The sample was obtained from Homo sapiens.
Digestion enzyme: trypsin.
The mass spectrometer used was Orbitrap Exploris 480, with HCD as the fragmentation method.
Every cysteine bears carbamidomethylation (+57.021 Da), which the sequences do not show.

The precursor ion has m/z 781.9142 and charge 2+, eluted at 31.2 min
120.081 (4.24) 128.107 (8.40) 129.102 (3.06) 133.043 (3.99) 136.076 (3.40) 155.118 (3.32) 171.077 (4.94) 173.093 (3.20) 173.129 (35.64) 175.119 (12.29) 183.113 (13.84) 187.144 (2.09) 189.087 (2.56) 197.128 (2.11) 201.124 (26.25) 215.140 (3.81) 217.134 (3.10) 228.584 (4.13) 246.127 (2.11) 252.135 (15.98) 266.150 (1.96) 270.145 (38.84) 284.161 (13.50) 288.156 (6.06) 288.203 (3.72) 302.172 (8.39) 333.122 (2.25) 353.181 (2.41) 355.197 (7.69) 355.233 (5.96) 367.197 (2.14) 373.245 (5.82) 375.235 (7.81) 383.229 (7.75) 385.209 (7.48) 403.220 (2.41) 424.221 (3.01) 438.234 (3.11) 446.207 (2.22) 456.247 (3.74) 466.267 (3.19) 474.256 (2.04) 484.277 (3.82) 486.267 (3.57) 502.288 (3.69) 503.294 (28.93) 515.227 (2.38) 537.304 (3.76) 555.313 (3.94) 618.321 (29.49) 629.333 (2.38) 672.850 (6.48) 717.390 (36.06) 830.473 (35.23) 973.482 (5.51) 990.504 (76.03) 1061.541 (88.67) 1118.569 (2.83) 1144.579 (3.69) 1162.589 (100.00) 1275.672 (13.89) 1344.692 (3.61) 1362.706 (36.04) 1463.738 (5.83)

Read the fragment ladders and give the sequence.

The precursor m/z of 781.9142 at charge 2+ translates to a neutral mass of 1561.814 Da.

y series, read from the C-terminus, starting from water plus a proton (19.018):
y1 175.119: +156.101 = R
y2 288.203: +113.084 = L/I
y3 375.235: +87.032 = S
y4 503.294: +128.059 = Q
y5 618.321: +115.027 = D
y6 717.390: +99.069 = V
y7 830.473: +113.083 = L/I
y8 990.504: +160.031 = C(+57.02)
y9 1061.541: +71.037 = A
y10 1162.589: +101.048 = T
y11 1275.672: +113.083 = L/I
y12 1362.706: +87.034 = S
What remains between the final y ion and the whole peptide (MH+)? 200.12 = possibly L/I + S, or T + V

From a start of one proton (1.007), the b ions read from the N-terminal end:
b2 201.124: +200.117 = possibly L/I + S, or T + V
b3 288.156: +87.032 = S
b5 502.288: +214.132 = possibly L/I + T

That gives (200.117 Da)SLTACLVDQSLR; these steps do not settle the rest. Mass does not tell L from I, so L stands for either.

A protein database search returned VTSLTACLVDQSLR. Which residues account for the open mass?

200.117 = VT (calculated 200.116)
Calculated mass 1561.813 Da; observed 1561.814 Da.

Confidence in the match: 99%
Ions assigned: 133.043 imm C(cam); 171.077 internal TS-H2O; 173.093 internal TA; 173.129 a2; 175.119 y1; 183.113 b2-H2O; 187.144 internal LT-CO; 189.087 internal TS; 197.128 internal LT-H2O; 201.124 b2; 215.140 internal LT; 270.145 b3-H2O; 284.161 internal TSL-H2O; 288.156 b3; 288.203 y2; 302.172 internal TSL; 333.122 internal TAC; 375.235 y3; 383.229 b4-H2O; 403.220 internal TSLT; 446.207 internal LTAC; 456.247 internal LVDQ; 484.277 b5-H2O; 486.267 y4-NH3; 502.288 b5; 503.294 y4; 555.313 b6-H2O; 618.321 y5; 629.333 y11-H2O++; 672.850 y12-H2O++; 717.390 y6; 830.473 y7; 973.482 y8-NH3; 990.504 y8; 1061.541 y9; 1144.579 y10-H2O; 1162.589 y10; 1275.672 y11; 1344.692 y12-H2O; 1362.706 y12